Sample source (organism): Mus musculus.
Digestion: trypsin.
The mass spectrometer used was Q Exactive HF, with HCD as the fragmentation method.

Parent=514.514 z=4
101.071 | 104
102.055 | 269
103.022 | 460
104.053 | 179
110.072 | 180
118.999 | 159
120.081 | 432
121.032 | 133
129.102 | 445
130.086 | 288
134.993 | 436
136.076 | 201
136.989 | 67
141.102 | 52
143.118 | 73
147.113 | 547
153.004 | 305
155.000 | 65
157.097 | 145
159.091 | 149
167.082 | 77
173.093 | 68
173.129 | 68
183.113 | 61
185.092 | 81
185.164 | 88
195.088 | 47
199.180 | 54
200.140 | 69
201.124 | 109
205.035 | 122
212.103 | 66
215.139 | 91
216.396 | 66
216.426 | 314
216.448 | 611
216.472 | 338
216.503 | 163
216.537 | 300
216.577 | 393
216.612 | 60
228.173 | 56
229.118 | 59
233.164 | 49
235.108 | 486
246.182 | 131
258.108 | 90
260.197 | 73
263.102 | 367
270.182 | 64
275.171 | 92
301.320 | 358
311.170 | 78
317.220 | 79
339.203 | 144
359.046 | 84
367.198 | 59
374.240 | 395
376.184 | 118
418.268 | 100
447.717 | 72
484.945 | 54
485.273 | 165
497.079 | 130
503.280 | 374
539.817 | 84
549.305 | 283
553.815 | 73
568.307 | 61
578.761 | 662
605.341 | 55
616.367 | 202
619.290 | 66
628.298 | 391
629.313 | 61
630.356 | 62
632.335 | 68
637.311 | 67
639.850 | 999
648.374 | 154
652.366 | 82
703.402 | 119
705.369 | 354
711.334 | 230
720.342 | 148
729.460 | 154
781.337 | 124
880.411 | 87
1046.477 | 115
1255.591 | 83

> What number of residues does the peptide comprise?
Peptide length = 18 residues.

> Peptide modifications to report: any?
No modifications to list.

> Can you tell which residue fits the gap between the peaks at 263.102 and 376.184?
Taking the difference yields 113.082, in agreement with leucine or isoleucine (L/I), residue mass 113.084.

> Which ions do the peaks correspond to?
147.113: y1
246.182: y2
317.220: y3
374.240: y4
503.280: y5
616.367: y6
703.402: y7
263.102: b2
376.184: b3
619.290: b5
578.761: b9++
1255.591: b10
628.298: b10++
720.342: b12++
129.102: y1-H2O
130.086: y1-NH3
485.273: y5-H2O
447.717: b7-H2O++
711.334: b12-H2O++
235.108: a2
258.108: int. EGA
102.055: imm E
110.072: imm H
120.081: imm F
159.091: imm W

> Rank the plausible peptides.
DFIWGHREDVPSLEGAVK, 0.99

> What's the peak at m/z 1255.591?
mz=1255.591; ion=b10; description=the first 10 residues (DFIWGHREDV), charge 1+

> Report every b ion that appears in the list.
b2, b3, b5, b9, b10 and b12.

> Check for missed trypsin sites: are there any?
Cleavage was missed after R7, for a total of 1.